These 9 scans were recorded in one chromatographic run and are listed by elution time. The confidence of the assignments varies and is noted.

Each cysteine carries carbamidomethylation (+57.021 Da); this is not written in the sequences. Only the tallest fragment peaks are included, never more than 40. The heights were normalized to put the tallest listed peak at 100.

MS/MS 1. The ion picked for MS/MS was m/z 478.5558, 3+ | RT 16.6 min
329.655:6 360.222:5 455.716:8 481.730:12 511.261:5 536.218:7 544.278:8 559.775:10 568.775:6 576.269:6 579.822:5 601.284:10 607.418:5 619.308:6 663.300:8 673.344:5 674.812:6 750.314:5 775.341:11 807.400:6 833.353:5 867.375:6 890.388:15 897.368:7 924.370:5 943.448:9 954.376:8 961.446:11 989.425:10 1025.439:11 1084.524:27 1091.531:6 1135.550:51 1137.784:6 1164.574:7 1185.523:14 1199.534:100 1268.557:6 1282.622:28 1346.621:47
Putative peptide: SFDGRGNYSM(+15.99)GVK (prob. 85%); none of these (prob. 15%)
Calculated mass: 1432.6405 Da
Precursor error: +3.5 ppm
What each peak is:
329.655 6 n/a
360.222 5 n/a
455.716 8 n/a
481.730 12 n/a
511.261 5 n/a
536.218 7 n/a
544.278 8 n/a
559.775 10 n/a
568.775 6 n/a
576.269 6 n/a
579.822 5 n/a
601.284 10 n/a
607.418 5 n/a
619.308 6 n/a
663.300 8 n/a
673.344 5 n/a
674.812 6 n/a
750.314 5 n/a
775.341 11 n/a
807.400 6 y_8-64
833.353 5 n/a
867.375 6 n/a
890.388 15 n/a
897.368 7 b_8
924.370 5 n/a
943.448 9 n/a
954.376 8 n/a
961.446 11 n/a
989.425 10 n/a
1025.439 11 n/a
1084.524 27 y_10
1091.531 6 n/a
1135.550 51 y_11-64
1137.784 6 n/a
1164.574 7 n/a
1185.523 14 n/a
1199.534 100 y_11
1268.557 6 n/a
1282.622 28 y_12-64
1346.621 47 y_12

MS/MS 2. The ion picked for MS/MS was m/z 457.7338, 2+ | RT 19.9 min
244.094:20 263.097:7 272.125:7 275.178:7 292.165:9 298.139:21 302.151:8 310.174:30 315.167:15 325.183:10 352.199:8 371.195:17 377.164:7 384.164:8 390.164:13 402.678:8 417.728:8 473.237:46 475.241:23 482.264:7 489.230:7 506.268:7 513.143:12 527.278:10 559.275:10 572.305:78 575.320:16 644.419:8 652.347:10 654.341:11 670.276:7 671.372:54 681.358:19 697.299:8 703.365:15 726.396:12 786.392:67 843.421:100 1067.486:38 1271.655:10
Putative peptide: no peptide assigned

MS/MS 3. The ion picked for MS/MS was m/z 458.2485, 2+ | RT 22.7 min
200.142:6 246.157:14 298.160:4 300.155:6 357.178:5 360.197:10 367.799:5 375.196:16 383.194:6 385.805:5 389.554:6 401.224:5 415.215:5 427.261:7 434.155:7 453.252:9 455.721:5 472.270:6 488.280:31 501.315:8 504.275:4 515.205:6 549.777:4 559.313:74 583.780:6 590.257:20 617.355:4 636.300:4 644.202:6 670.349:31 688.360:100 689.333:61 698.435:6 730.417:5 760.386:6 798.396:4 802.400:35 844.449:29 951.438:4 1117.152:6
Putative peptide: LLVDDNAR (prob. 80%); none of these (prob. 20%)
What each peak is:
200.142 6 n/a
246.157 14 y_2
298.160 4 n/a
300.155 6 n/a
357.178 5 n/a
360.197 10 y_3
367.799 5 n/a
375.196 16 n/a
383.194 6 n/a
385.805 5 n/a
389.554 6 n/a
401.224 5 n/a
415.215 5 n/a
427.261 7 n/a
434.155 7 n/a
453.252 9 n/a
455.721 5 n/a
472.270 6 n/a
488.280 31 n/a
501.315 8 n/a
504.275 4 n/a
515.205 6 n/a
549.777 4 n/a
559.313 74 n/a
583.780 6 n/a
590.257 20 y_5
617.355 4 n/a
636.300 4 n/a
644.202 6 n/a
670.349 31 b_6
688.360 100 n/a
689.333 61 y_6
698.435 6 n/a
730.417 5 n/a
760.386 6 n/a
798.396 4 n/a
802.400 35 y_7
844.449 29 n/a
951.438 4 n/a
1117.152 6 n/a

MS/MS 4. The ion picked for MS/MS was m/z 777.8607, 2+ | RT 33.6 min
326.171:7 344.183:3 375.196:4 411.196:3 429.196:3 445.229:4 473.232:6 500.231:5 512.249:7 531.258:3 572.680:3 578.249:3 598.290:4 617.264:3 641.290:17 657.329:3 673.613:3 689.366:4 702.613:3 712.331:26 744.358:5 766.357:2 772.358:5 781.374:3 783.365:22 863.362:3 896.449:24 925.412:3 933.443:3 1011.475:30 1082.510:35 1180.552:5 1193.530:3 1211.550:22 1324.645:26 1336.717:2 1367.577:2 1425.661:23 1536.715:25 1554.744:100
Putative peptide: not identified

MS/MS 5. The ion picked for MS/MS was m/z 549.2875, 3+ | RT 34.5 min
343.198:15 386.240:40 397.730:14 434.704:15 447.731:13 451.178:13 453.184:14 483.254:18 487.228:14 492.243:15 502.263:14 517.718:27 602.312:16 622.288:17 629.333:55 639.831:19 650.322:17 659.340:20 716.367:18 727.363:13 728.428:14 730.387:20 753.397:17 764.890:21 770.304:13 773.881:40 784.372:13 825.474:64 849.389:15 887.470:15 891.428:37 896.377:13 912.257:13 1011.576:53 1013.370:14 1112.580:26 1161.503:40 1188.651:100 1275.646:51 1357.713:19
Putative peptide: VDGVYTADPVKDPAAK (prob. 90%)
Calculated mass: 1644.8359 Da
Precursor error: +2.9 ppm
What each peak is:
343.198 15 n/a
386.240 40 y_4
397.730 14 n/a
434.704 15 n/a
447.731 13 n/a
451.178 13 internal YTAD
453.184 14 n/a
483.254 18 y_5-18
487.228 14 n/a
492.243 15 n/a
502.263 14 n/a
517.718 27 n/a
602.312 16 n/a
622.288 17 b_12-17^2
629.333 55 n/a
639.831 19 n/a
650.322 17 n/a
659.340 20 n/a
716.367 18 y_14^2
727.363 13 n/a
728.428 14 y_7
730.387 20 n/a
753.397 17 n/a
764.890 21 y_15-18^2
770.304 13 n/a
773.881 40 y_15^2
784.372 13 n/a
825.474 64 y_8
849.389 15 n/a
887.470 15 n/a
891.428 37 n/a
896.377 13 n/a
912.257 13 n/a
1011.576 53 n/a
1013.370 14 n/a
1112.580 26 y_11
1161.503 40 n/a
1188.651 100 n/a
1275.646 51 y_12
1357.713 19 n/a

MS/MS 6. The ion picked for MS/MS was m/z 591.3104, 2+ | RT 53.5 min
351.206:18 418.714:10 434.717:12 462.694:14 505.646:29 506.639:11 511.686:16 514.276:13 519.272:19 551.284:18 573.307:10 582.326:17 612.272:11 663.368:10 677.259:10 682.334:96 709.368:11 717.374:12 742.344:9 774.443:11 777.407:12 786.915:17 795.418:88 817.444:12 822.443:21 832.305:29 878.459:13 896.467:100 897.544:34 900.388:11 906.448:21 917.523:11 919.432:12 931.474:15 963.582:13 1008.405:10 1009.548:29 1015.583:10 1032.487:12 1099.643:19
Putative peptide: no reliable match

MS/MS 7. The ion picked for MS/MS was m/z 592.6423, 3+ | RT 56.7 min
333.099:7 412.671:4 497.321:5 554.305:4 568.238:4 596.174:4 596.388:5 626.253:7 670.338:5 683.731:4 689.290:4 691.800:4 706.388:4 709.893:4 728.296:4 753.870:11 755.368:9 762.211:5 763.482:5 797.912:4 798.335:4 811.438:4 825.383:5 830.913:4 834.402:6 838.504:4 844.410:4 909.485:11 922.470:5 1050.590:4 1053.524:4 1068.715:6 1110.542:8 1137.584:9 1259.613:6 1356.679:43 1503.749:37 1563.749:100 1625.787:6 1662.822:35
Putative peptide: IVGGLRLPGDATGDCFK (prob. 50%); none of these (prob. 50%)
What each peak is:
333.099 7 n/a
412.671 4 n/a
497.321 5 n/a
554.305 4 n/a
568.238 4 n/a
596.174 4 n/a
596.388 5 b_6
626.253 7 y_5
670.338 5 n/a
683.731 4 n/a
689.290 4 n/a
691.800 4 n/a
706.388 4 n/a
709.893 4 n/a
728.296 4 n/a
753.870 11 y_14^2
755.368 9 n/a
762.211 5 n/a
763.482 5 n/a
797.912 4 n/a
798.335 4 y_7
811.438 4 n/a
825.383 5 n/a
830.913 4 n/a
834.402 6 n/a
838.504 4 n/a
844.410 4 n/a
909.485 11 n/a
922.470 5 n/a
1050.590 4 n/a
1053.524 4 n/a
1068.715 6 n/a
1110.542 8 n/a
1137.584 9 n/a
1259.613 6 n/a
1356.679 43 n/a
1503.749 37 n/a
1563.749 100 y_15
1625.787 6 n/a
1662.822 35 y_16

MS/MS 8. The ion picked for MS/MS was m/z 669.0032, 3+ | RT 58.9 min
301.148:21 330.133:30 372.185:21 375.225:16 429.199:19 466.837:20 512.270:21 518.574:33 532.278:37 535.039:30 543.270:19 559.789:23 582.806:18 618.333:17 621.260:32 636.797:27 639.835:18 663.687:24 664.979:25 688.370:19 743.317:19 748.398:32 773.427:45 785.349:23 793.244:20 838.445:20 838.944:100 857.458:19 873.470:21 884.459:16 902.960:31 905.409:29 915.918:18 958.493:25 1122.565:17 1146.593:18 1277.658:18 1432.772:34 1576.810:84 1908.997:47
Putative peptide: AEEVGSGVLGKEDILDVM(+15.99)K (prob. 40%); none of these (prob. 60%)
What each peak is:
301.148 21 internal VGSG
330.133 30 b_3
372.185 21 n/a
375.225 16 n/a
429.199 19 b_4
466.837 20 n/a
512.270 21 n/a
518.574 33 n/a
532.278 37 n/a
535.039 30 n/a
543.270 19 n/a
559.789 23 n/a
582.806 18 n/a
618.333 17 n/a
621.260 32 n/a
636.797 27 n/a
639.835 18 n/a
663.687 24 n/a
664.979 25 n/a
688.370 19 y_12^2
743.317 19 n/a
748.398 32 n/a
773.427 45 n/a
785.349 23 n/a
793.244 20 n/a
838.445 20 y_16^2
838.944 100 n/a
857.458 19 n/a
873.470 21 n/a
884.459 16 n/a
902.960 31 y_17^2
905.409 29 n/a
915.918 18 n/a
958.493 25 y_18-18^2
1122.565 17 n/a
1146.593 18 y_10-17
1277.658 18 n/a
1432.772 34 y_13
1576.810 84 y_15
1908.997 47 n/a

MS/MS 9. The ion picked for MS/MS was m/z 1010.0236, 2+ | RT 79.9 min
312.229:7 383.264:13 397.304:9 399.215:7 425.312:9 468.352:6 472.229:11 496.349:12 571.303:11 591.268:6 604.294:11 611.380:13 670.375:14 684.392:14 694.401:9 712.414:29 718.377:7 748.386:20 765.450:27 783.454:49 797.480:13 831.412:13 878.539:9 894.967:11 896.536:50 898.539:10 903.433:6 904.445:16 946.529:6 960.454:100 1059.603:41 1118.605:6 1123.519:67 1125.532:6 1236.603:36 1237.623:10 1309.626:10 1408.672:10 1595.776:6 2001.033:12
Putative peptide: VIVLADTALYGADLDEAAAK (prob. 99%)
Calculated mass: 2018.0572 Da
Precursor error: -12.1 ppm
What each peak is:
312.229 7 b_3
383.264 13 n/a
397.304 9 n/a
399.215 7 n/a
425.312 9 b_4
468.352 6 a_5
472.229 11 y_10-17^2
496.349 12 b_5
571.303 11 n/a
591.268 6 n/a
604.294 11 y_6
611.380 13 b_6
670.375 14 n/a
684.392 14 n/a
694.401 9 b_7-18
712.414 29 b_7
718.377 7 n/a
748.386 20 n/a
765.450 27 b_8-18
783.454 49 b_8
797.480 13 n/a
831.412 13 n/a
878.539 9 b_9-18
894.967 11 y_18-18^2
896.536 50 b_9
898.539 10 n/a
903.433 6 y_9
904.445 16 n/a
946.529 6 n/a
960.454 100 y_10
1059.603 41 b_10
1118.605 6 n/a
1123.519 67 y_11
1125.532 6 n/a
1236.603 36 y_12
1237.623 10 n/a
1309.626 10 n/a
1408.672 10 y_14
1595.776 6 n/a
2001.033 12 n/a

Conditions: Digestion was done with trypsin. Instrument | timsTOF Pro.